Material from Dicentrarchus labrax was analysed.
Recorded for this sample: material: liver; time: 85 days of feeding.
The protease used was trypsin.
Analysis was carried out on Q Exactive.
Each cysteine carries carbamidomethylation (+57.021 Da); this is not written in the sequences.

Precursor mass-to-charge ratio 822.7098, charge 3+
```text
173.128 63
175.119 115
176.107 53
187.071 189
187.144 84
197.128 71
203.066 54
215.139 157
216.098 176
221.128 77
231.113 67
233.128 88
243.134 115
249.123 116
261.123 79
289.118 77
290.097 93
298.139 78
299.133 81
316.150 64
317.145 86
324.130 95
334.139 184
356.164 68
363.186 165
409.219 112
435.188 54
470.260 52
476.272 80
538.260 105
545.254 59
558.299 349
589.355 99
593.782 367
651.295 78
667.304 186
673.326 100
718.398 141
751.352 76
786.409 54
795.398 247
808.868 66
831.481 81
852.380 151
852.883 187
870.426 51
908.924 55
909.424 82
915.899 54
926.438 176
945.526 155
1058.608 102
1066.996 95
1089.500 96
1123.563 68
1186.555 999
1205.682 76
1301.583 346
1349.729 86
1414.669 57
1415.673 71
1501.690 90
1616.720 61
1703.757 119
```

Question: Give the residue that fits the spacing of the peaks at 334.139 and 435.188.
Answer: The separation is 101.049, consistent with threonine (T) at residue mass 101.048.

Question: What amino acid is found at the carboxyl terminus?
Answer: Arginine [R].

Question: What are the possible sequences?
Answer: DAFTNTLSDSIDPYMKEESFR
How sure: very strong
Also possible: none in contention

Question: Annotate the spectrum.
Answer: y1 = 175.119, y3 = 409.219, y4 = 538.260, y5 = 667.304, y6 = 795.398, y7 = 926.438, y8 = 1089.500, y8^2+ = 545.254, y9 = 1186.555, y9^2+ = 593.782, y10 = 1301.583, y10^2+ = 651.295, y11 = 1414.669, y12 = 1501.690, y12^2+ = 751.352, y13 = 1616.720, y13^2+ = 808.868, y14 = 1703.757, y14^2+ = 852.380, y15^2+ = 908.924, y18^2+ = 1066.996, b2 = 187.071, b3 = 334.139, b4 = 435.188, y4-NH3^2+ = 261.123, internal TL-CO = 187.144, internal TL-H2O = 197.128, internal SD = 203.066, internal TL = 215.139, internal TN = 216.098, internal FT-CO = 221.128, internal FT-H2O = 231.113, internal FT = 249.123, internal SDS = 290.097, internal LSD-H2O = 298.139, internal TNT-H2O = 299.133, internal LSD = 316.150, internal TNT = 317.145, y14^2+ isotope = 852.883, y15^2+ isotope = 909.424, y11 isotope = 1415.673

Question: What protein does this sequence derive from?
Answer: Tetraspanin (LOC127358594, A0A8P4K7R1), residues 107 to 127.

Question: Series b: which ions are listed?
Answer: b2, b3 and b4.

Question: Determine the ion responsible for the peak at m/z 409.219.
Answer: You are looking at y3 at m/z 409.219, which corresponds to the last 3 residues (SFR), charge 1+.